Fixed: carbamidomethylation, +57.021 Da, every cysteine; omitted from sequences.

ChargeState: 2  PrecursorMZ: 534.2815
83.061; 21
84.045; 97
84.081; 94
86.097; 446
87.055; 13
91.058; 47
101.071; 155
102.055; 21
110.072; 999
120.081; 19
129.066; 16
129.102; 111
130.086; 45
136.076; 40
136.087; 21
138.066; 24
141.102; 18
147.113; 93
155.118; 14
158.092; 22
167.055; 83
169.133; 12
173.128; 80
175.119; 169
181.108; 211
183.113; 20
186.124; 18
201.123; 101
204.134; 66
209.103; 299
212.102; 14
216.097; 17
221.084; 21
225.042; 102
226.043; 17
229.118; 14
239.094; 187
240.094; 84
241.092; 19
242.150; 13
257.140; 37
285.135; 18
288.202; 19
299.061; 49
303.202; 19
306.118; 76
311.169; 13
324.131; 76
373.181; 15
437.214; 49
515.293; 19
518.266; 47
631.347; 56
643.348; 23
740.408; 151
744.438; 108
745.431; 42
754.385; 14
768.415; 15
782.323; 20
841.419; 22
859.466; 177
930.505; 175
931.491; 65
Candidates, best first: {"HADLIQTNR": "99%"}
Elemental formula: C44H74N16O15 | Theoretical neutral mass: 1066.5520 Da | Explained intensity: 65% | Bonds covered: 6 of 8
Peak annotations:
m/z 110.072: imm H
m/z 86.097: imm L/I
m/z 209.103: b2
m/z 181.108: a2
m/z 859.466: y7
m/z 930.505: y8
m/z 175.119: y1
m/z 101.071: imm Q
m/z 744.438: y6
m/z 201.123: int(DL-CO)
m/z 84.045: imm Q-NH3
m/z 324.131: b3
m/z 306.118: b3-H2O
m/z 631.347: y5
m/z 437.214: b4
m/z 518.266: y4
m/z 158.092: y1-NH3
m/z 216.097: int(TN)
m/z 373.181: y3-NH3
m/z 229.118: int(DL)
m/z 242.150: int(IQ)
m/z 87.055: imm N

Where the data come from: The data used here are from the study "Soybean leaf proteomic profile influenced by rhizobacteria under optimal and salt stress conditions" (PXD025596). The material is from Glycine max. Experimental condition: material: leaf; setting: growth chamber, vermiculite; time: 28 days after planting. Peptides were produced with trypsin as the protease. Instrument: Q Exactive HF.